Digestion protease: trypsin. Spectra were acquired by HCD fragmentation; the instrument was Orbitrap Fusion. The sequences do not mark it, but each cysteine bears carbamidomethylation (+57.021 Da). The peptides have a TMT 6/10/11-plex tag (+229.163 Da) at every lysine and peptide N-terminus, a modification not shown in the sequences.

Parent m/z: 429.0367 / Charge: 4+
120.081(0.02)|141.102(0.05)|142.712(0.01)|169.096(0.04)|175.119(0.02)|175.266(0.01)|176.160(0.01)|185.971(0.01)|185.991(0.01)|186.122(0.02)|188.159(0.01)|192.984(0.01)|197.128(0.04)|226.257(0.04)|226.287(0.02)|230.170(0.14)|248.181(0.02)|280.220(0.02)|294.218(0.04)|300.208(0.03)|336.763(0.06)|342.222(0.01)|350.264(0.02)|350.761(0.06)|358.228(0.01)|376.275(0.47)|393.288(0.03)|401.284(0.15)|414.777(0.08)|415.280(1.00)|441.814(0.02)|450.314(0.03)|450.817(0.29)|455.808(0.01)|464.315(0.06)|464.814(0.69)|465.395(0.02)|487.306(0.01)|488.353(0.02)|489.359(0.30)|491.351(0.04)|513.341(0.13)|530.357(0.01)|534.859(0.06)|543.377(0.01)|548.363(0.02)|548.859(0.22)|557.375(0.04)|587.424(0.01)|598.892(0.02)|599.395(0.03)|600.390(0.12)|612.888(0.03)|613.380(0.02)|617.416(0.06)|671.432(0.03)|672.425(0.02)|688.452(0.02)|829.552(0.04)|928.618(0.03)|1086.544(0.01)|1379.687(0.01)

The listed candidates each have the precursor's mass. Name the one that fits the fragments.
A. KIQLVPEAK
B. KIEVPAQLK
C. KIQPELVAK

KIEVPAQLK, labeled B.

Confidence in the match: almost certain
Annotated peaks:
141.102 → internal PA-CO
169.096 → internal PA
197.128 → internal VP
230.170 → whole tag
294.218 → b1++
350.761 → b2++
376.275 → y1
415.280 → b3++
455.808 → b4-H2O++
464.814 → b4++
489.359 → y2
513.341 → b5++
548.859 → b6++
587.424 → b1
600.390 → y3-NH3
612.888 → b7++
617.416 → y3
671.432 → y4-NH3
688.452 → y4
829.552 → b3
928.618 → b4